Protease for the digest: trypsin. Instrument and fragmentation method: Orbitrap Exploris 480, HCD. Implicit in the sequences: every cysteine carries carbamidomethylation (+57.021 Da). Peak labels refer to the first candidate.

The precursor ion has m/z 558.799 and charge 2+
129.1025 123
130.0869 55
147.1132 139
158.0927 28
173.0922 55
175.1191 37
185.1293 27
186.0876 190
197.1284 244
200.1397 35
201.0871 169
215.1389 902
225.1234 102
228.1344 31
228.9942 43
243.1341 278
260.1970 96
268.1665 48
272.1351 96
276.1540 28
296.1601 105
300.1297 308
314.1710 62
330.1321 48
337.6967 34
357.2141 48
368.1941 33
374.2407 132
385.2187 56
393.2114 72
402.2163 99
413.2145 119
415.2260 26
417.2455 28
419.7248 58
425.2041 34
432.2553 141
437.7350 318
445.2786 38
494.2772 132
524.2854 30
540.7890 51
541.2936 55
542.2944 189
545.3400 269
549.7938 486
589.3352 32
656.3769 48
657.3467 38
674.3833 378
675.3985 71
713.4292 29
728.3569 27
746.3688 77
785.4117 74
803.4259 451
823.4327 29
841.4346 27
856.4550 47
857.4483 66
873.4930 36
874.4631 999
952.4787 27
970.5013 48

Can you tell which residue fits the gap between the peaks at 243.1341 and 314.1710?
Here the gap is 71.0369, a match for alanine (A) with its residue mass of 71.0371.

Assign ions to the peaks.
129.1025 (y1-H2O), 130.0869 (y1-NH3), 147.1132 (y1), 173.0922 (int AE-CO), 185.1293 (int LA), 201.0871 (int AE), 215.1389 (a2), 225.1234 (b2-H2O), 243.1341 (b2), 276.1540 (y2), 296.1601 (b3-H2O), 314.1710 (b3), 330.1321 (int AEE), 337.6967 (y5²⁺), 393.2114 (y6-H2O²⁺), 402.2163 (y6²⁺), 415.2260 (y3-NH3), 425.2041 (b4-H2O), 432.2553 (y3), 437.7350 (y7²⁺), 494.2772 (y8²⁺), 545.3400 (y4), 549.7938 (prec-H2O²⁺), 656.3769 (y5-H2O), 674.3833 (y5), 785.4117 (y6-H2O), 803.4259 (y6), 823.4327 (b7-H2O), 841.4346 (b7), 856.4550 (y7-H2O), 874.4631 (y7), 952.4787 (b8-H2O)

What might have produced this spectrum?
{"ELAEEIREK": "almost certain, 99%"}

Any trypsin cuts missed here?
Uncut after R7; total 1.

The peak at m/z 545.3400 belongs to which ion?
m/z 545.3400 corresponds to y4, i.e. the last 4 residues (IREK), charge 1+.